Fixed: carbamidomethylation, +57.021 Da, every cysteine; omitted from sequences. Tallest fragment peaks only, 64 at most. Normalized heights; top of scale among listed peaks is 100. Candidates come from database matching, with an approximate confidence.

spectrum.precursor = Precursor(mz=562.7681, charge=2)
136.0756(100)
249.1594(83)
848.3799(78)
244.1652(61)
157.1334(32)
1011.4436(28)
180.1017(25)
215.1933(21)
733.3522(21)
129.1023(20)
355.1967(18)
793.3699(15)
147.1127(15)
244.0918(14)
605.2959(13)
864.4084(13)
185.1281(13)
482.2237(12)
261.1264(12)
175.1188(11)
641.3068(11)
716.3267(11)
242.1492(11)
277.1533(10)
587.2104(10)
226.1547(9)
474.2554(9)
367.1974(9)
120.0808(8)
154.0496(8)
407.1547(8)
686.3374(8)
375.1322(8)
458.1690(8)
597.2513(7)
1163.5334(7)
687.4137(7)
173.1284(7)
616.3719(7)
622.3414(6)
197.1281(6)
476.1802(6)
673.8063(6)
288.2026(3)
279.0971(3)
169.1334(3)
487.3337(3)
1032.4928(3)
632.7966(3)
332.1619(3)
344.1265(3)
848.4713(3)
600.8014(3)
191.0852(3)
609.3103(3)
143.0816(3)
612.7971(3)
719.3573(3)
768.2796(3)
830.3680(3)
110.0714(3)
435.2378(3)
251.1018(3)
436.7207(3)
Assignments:
y1-H2O 129.10
immonium Y 136.08
y1 147.11
y2-H2O 226.15
int. DQ 244.09
y2 244.17
a2 249.16
int. YD-CO 251.10
b2 277.15
int. YD 279.10
y3-H2O 355.20
int. DQM 375.13
int. YDQ 407.15
y4 474.26
int. DQMT 476.18
y5 605.30
y6-NH3 716.33
y6 733.35
y7-H2O 830.37
y7 848.38
y8 1011.44
Candidate sequences:
1. LYDQMTEPK - 0.99
Modified residues: none
Chemical formula: C49H77N11O17S
Calculated mass: 1123.5220 Da
Mass error: -0.3 ppm
Intensity explained: 61%
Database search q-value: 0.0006
Measured neutral mass: 1123.522 Da
Order taken from the database: T6-E7

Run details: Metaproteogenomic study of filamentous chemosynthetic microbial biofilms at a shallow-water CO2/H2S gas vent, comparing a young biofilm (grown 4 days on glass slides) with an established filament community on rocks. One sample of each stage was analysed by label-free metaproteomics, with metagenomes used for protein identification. Recorded for this sample: organism: microbial mat metagenome (Epsilon- and Gammaproteobacteria); material: filamentous microbial biofilm; setting: shallow-water marine gas vent, about 3 m depth; extract: total protein, Laemmli buffer and urea, in-gel trypsin digest; method: label-free nanoLC-MS/MS, C18, Q Exactive HF, data-dependent acquisition. Digestion was done with trypsin.